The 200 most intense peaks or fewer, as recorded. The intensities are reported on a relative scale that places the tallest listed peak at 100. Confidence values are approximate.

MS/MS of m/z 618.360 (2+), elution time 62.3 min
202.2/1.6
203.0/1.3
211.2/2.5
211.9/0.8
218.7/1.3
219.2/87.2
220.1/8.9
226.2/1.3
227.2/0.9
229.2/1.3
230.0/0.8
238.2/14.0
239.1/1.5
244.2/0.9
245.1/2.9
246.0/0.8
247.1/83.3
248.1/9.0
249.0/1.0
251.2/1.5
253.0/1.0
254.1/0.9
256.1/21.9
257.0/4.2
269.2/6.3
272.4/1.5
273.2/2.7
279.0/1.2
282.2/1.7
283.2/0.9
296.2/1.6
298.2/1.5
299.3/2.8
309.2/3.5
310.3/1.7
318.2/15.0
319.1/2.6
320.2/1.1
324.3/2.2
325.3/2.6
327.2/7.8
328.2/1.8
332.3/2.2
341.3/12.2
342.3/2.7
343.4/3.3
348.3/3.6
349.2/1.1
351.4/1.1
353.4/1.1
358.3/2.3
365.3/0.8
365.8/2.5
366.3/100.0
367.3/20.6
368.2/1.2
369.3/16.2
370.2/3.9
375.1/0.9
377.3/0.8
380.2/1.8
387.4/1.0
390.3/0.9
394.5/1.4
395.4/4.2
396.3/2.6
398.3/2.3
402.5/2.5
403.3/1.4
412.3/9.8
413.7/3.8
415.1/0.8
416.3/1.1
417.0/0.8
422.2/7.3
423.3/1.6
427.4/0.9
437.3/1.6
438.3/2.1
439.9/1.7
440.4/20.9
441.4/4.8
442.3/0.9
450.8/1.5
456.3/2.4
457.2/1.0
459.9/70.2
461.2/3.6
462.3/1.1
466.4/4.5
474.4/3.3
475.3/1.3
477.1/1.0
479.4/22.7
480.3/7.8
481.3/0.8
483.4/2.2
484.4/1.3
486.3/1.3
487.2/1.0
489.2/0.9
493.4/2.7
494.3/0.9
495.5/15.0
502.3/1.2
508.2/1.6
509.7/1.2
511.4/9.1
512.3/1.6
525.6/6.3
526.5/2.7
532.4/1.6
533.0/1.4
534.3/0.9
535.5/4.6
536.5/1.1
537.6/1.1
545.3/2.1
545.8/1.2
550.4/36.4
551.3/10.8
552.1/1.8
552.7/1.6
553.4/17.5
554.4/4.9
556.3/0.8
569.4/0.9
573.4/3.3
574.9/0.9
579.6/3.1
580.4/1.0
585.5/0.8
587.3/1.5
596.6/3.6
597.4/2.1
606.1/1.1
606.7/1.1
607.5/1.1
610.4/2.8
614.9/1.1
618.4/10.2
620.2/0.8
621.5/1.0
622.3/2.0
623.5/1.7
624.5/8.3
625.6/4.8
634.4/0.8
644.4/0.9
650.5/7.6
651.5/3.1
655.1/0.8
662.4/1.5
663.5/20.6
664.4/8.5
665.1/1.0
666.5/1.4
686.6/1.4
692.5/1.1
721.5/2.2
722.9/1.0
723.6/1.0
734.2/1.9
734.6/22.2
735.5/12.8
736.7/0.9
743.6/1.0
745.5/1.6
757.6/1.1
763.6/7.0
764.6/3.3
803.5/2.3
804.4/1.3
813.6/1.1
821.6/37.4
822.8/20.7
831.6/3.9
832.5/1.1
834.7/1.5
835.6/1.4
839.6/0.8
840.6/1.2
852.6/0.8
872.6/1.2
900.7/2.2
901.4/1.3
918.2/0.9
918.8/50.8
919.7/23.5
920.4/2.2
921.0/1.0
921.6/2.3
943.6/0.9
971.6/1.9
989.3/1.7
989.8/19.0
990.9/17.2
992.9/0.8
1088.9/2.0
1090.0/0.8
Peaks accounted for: [(219.2, "a2"), (247.1, "b2"), (318.2, "b3"), (348.3, "y3-H2O"), (366.3, "y3"), (367.3, "y3 13C"), (459.9, "y9++"), (474.4, "a5"), (479.4, "y4"), (480.3, "y4 13C"), (495.5, "y10++"), (550.4, "y5"), (551.3, "y5 13C"), (573.4, "b6"), (663.5, "y6"), (664.4, "y6 13C"), (734.6, "y7"), (735.5, "y7 13C"), (803.5, "y8-H2O"), (804.4, "y8-H2O 13C"), (821.6, "y8"), (822.8, "y8 13C"), (900.7, "y9-H2O"), (918.8, "y9"), (919.7, "y9 13C"), (989.8, "y10")]
Putative peptide: FVAPSAIALPLH
How sure: 99%
Modified residues: none; Elemental formula: C60H94N14O14; Bond coverage: 8 of 11; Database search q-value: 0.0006; Order not fixed by the main ion series: F1-V2, P10-H12

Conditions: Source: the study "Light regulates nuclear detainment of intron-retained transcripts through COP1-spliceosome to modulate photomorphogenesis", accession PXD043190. organism=Arabidopsis thaliana. Recorded for this sample: genotype: DCS4 overexpression (Flag tag); treatment: immunoprecipitation bait DCS4 (Flag tag). Digested with trypsin. The fragmentation method was HCD, and the measurements were made on Orbitrap Fusion. Low-resolution MS/MS; allow 0.5 m/z on fragment masses.